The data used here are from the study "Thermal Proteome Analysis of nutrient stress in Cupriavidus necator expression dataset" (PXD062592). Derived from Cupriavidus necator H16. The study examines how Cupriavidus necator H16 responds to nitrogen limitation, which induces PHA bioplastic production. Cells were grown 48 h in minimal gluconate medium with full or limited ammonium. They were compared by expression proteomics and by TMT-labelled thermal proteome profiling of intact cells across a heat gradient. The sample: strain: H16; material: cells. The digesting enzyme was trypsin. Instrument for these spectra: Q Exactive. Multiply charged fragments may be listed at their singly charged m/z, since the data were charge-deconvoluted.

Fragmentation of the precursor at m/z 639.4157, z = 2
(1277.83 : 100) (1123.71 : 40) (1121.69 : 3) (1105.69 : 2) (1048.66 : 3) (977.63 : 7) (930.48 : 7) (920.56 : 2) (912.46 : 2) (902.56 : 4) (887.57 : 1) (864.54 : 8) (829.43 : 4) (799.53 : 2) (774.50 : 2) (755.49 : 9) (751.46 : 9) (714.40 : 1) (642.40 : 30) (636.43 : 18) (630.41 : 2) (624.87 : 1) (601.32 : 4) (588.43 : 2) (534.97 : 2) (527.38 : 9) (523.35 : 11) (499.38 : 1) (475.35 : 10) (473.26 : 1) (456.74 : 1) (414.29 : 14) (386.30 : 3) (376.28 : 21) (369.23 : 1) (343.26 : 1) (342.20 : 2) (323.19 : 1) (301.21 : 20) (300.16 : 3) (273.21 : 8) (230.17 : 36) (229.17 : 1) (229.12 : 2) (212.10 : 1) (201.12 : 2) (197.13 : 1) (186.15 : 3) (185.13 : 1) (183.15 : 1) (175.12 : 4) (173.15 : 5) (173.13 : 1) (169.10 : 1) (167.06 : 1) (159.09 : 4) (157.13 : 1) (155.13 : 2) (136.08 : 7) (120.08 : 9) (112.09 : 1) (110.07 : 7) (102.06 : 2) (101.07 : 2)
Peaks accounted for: y1 at 376.28; y2 at 523.35; y3 at 636.43; y4 at 751.46; y5 at 864.54; y6 at 977.63; b1 at 301.21; b2 at 414.29; b3 at 527.38; b4 at 642.40; b5 at 755.49; b6 at 902.56; a1 at 273.21; a2 at 386.30; a3 at 499.38; prec-H2O²⁺ at 630.41; prec at 1277.83; int LLD at 342.20; immonium F at 120.08; cleaved tag at 230.17
Sequence: (tmt)-ALLDLFK(tmt)
Chance of being right: 0.99
Other candidates: -
Mods: a TMT 6/10/11-plex tag on the N-terminus and a TMT 6/10/11-plex tag on K7; Formula: C56[13C]8H106N10[15N]2O14; Precursor error: +0.6 ppm; Backbone bonds with an ion: 6 of 6; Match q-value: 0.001; From protein: DNA-directed RNA polymerase subunit beta' (rpoC, Q0K607); Species: Cupriavidus necator; Measured neutral mass: 1276.817 Da; Order not shown by the fragments: none